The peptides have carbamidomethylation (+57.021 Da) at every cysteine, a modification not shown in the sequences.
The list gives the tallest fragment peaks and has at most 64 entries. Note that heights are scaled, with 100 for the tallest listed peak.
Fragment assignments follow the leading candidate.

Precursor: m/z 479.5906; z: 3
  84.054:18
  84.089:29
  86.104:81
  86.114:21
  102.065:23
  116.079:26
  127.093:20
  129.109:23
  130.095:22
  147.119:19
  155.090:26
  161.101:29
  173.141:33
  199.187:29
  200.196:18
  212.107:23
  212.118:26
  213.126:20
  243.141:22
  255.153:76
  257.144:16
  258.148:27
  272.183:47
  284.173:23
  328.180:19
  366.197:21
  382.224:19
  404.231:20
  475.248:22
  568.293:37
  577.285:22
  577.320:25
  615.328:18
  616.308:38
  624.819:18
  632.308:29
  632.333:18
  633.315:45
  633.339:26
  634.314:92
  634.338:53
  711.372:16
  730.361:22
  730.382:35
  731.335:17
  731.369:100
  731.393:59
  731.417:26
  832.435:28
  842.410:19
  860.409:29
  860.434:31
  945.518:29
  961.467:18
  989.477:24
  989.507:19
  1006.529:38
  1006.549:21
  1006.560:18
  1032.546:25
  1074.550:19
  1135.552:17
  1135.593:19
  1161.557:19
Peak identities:
- y9, 1006.53
- y10 +E, 1135.59
- y10^2, 568.29
- y2-H2O, 258.15
- y9-NH3, 989.51
- y11-NH3^2, 616.31
Plausible peptides:
- TSLESYRGPGLEK [60%]
- none of these [40%]

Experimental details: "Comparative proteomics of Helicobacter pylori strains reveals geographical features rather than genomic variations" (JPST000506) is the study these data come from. The sample: organism: Helicobacter pylori. Enzyme: trypsin.